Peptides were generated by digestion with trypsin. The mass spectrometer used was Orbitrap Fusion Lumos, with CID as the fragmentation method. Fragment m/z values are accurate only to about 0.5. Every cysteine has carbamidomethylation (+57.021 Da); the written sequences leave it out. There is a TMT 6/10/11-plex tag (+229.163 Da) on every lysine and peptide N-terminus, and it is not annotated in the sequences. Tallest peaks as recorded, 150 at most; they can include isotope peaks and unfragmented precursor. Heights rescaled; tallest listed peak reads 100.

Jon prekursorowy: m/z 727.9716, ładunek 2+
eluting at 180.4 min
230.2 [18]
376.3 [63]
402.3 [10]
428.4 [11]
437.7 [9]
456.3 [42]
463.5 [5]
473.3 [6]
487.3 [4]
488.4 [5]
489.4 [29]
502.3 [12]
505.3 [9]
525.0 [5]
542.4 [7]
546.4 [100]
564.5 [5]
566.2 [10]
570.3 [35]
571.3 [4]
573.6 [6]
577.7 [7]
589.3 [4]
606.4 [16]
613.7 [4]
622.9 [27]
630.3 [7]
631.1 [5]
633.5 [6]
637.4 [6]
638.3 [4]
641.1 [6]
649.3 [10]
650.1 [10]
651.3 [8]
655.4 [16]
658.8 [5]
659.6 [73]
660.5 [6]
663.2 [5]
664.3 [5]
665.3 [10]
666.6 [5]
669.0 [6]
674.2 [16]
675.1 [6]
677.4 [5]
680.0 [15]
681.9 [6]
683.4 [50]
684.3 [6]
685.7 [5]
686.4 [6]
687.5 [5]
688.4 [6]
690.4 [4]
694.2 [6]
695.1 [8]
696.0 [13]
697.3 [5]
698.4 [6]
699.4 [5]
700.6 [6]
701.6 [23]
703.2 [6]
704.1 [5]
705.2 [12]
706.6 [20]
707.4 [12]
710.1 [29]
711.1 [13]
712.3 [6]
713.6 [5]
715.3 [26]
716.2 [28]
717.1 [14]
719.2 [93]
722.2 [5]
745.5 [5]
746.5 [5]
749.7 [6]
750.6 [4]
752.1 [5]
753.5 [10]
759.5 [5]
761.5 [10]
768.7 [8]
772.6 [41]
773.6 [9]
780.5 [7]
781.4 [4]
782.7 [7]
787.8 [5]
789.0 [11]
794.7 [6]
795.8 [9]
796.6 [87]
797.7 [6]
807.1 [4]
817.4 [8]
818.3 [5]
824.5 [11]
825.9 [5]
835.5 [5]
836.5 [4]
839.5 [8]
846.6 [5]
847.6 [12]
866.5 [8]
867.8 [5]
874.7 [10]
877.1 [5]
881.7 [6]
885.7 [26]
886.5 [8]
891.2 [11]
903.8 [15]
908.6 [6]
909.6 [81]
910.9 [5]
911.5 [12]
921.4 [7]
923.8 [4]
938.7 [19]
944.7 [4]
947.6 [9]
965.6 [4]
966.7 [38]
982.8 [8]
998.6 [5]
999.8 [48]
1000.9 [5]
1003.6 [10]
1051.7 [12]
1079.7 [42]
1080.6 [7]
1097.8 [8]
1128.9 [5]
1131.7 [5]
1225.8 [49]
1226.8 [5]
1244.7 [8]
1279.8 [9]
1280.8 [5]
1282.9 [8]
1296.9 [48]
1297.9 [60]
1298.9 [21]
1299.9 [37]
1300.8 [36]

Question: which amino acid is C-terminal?
K, that is, lysine.

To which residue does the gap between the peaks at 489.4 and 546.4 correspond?
Gap 57.0: glycine (G), residue mass 57.0.

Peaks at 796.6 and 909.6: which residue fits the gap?
Gap of 113.0 observed, consistent with residue mass 113.1 for leucine or isoleucine (L/I).

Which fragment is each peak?
376.3  y1+
428.4  a2+
456.3  b2+
489.4  y2+
542.4  a3+
546.4  y3+
570.3  b3+
571.3  b3+ 13C
655.4  a4+
659.6  y4+
660.5  y4+ 13C
683.4  b4+
684.3  b4+ 13C
719.2  prec-H2O++
772.6  y5+
773.6  y5+ 13C
796.6  b5+
797.7  b5+ 13C
885.7  y6+
909.6  b6+
938.7  a7+
966.7  b7+
982.8  y7-NH3+
999.8  y7+
1000.9  y7+ 13C
1051.7  a8+
1079.7  b8+
1080.6  b8+ 13C

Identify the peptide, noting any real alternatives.
PENLLLGLK (0.99)